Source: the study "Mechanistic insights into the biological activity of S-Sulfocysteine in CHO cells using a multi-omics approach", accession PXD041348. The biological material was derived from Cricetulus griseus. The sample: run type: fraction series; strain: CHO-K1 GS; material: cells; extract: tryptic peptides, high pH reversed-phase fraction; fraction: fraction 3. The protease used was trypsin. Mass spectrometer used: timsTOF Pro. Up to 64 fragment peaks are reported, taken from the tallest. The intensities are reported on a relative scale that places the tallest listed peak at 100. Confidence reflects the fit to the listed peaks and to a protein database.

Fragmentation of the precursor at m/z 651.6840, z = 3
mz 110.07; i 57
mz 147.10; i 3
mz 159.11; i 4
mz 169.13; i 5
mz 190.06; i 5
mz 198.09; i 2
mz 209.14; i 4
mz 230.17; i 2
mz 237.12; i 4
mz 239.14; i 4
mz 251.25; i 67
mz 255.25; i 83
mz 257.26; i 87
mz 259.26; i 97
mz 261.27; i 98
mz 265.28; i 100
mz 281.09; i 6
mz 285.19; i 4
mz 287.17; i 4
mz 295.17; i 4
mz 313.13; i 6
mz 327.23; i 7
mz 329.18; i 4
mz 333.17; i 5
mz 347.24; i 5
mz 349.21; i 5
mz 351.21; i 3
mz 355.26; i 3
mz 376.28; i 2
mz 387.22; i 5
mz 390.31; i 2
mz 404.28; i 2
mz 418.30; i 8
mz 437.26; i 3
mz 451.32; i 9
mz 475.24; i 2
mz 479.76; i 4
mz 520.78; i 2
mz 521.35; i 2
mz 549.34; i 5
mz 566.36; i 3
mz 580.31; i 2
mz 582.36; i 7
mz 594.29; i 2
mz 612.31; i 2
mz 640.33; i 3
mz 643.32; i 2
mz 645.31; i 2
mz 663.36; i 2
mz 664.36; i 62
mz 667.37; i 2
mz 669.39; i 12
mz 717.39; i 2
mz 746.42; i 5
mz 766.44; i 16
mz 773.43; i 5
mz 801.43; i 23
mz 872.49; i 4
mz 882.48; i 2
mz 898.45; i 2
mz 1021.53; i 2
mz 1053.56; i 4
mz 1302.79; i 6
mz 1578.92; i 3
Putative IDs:
#1 [TMTpro]-LMDHVGTEPSMK[TMTpro] - 99%
Theoretical neutral mass: 1952.0356 Da
Precursor error: -2.8 ppm
Matched intensity: 24%
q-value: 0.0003
Fragment assignments: b3 (664.36), imm H (110.07), b4 (801.43), y4 (766.44), y3 (669.39), y1 (451.32), b1 (418.30), y2 (582.36), a4 (773.43), b2 (549.34), y7 (1053.56), b7-H2O++ (520.78), a1 (390.31), a2 (521.35), b5-H2O (882.48)